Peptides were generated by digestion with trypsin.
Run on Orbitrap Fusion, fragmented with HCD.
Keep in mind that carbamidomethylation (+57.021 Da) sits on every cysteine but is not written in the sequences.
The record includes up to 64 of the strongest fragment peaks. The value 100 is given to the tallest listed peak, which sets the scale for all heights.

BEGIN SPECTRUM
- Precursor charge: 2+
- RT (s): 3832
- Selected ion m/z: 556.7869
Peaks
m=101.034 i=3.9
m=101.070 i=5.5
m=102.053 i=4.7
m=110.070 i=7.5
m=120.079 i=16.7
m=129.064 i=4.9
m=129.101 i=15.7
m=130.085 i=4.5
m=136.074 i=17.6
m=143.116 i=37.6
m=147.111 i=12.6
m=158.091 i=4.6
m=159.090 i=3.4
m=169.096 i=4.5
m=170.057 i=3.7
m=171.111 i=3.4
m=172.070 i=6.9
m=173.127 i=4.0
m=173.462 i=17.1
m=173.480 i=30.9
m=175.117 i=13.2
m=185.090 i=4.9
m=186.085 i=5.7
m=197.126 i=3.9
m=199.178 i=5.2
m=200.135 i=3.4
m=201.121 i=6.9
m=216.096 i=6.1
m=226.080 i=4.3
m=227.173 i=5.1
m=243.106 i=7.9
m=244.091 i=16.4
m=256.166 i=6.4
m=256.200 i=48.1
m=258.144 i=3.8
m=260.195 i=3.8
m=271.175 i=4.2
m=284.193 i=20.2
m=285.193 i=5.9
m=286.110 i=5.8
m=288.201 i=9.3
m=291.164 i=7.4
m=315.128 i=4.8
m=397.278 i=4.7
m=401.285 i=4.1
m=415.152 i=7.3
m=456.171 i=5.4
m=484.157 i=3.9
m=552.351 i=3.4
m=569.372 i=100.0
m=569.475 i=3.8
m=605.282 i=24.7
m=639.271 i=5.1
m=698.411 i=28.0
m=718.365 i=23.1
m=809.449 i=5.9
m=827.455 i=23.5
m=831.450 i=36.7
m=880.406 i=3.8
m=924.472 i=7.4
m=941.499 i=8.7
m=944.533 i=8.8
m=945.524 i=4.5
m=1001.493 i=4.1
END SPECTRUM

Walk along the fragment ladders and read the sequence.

The 2+ precursor at m/z 556.7869 corresponds to a neutral mass of 1111.559 Da.

y ions, from the C-terminus, starting at water plus a proton (19.018):
y1 175.117: +156.099 = R
y2 288.201: +113.084 = L/I
y3 401.285: +113.084 = L/I
y5 569.372: +168.087 = perhaps A + P (order unknown)
y6 698.411: +129.039 = E
y7 827.455: +129.044 = E
y8 941.499: +114.044 = N
Last y -> MH+ (whole peptide): 171.07 = perhaps G + N (order unknown)

b-ion ladder, read starting at the N-terminus, from a single proton (1.007):
b1 101.034: +100.027 = G with the terminal +43.01
b2 172.070: +71.036 = A
b3 286.110: +114.040 = N
b4 415.152: +129.042 = E

So far the sequence reads [Carbamyl]-GANEE(168.087 Da)LLR, with masses in place of the unread parts. I and L are not distinguished.

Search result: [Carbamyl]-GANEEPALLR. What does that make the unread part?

PA accounts for the 168.087 gap (calc. 168.090).
Whole peptide: calculated 1111.562 Da, measured 1111.559.

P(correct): 90%
Identified fragments:
  101.034 b1
  102.053 Imm-E
  158.091 y1-NH3
  172.070 b2
  175.117 y1
  271.175 y2-NH3
  285.193 y5 2+
  286.110 b3
  288.201 y2
  315.128 int ANE
  401.285 y3
  415.152 b4
  552.351 y5-NH3
  569.372 y5
  698.411 y6
  809.449 y7-H2O
  827.455 y7
  924.472 y8-NH3
  941.499 y8